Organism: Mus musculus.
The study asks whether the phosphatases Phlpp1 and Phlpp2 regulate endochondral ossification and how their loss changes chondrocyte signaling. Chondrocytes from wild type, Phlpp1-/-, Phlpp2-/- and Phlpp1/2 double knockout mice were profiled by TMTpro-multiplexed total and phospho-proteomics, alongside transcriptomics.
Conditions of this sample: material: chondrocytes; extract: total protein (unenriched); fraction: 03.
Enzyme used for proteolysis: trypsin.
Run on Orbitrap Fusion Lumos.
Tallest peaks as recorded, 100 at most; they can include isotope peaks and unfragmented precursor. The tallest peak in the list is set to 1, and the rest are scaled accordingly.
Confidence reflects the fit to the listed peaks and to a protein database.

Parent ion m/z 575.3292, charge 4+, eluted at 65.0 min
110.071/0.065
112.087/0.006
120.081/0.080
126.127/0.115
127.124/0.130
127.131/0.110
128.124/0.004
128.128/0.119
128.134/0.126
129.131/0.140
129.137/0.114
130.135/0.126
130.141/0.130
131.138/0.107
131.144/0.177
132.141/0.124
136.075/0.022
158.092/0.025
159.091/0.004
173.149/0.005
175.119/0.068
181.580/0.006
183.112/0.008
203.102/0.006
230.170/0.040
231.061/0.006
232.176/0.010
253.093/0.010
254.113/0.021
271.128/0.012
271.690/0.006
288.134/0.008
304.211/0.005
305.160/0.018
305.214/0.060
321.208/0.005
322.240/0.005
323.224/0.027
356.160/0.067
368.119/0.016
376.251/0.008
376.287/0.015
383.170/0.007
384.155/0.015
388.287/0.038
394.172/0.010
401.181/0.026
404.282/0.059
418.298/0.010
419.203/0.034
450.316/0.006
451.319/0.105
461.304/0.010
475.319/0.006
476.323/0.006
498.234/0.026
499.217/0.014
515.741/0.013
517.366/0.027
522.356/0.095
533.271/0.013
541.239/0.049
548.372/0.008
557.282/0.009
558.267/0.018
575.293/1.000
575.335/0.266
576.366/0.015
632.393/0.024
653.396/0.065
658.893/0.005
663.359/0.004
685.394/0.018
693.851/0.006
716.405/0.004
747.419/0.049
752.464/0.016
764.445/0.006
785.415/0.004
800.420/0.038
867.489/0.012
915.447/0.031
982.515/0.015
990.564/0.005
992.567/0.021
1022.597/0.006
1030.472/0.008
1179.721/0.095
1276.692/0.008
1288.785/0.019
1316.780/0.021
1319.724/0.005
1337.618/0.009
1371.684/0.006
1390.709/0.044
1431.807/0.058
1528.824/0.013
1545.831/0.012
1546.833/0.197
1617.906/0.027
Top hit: (+304.21)-VIN(+0.98)DK(+304.21)HDDVMAK(+304.21) (prob. 99%)
Mods: a TMTpro tag on the N-terminus, deamidation on N3, a TMTpro tag on K5 and a TMTpro tag on K12
Calculated monoisotopic mass: 2297.2871 Da
Backbone bonds with an ion: 11 of 11
Species: Mus musculus
Order not fixed by the main ion series: none
Peak assignments: 110.071 = immonium H | 126.127 = reporter | 127.124 = reporter | 127.131 = reporter | 128.124 = reporter | 128.128 = reporter | 128.134 = reporter | 129.131 = reporter | 129.137 = reporter | 130.135 = reporter | 130.141 = reporter | 131.138 = reporter | 131.144 = reporter | 132.141 = reporter | 231.061 = int(N(+0.98)D) | 253.093 = int(HD) | 305.214 = cleaved tag | 368.119 = int(HDD) | 376.287 = a1 | 404.282 = b1 | 451.319 = y1 | 517.366 = b2 | 522.356 = y2 | 632.393 = b3 | 653.396 = y3 | 658.893 = b6 2+ | 663.359 = int(N(+0.98)DK(+304.21)) | 685.394 = int(DK(+304.21)H) | 716.405 = b7 2+ | 747.419 = b4 | 752.464 = y4 | 800.420 = int(N(+0.98)DK(+304.21)H) | 867.489 = y5 | 982.515 = y6 | 1179.721 = b5 | 1288.785 = a6 | 1316.780 = b6 | 1431.807 = b7 | 1528.824 = b8-H2O | 1546.833 = b8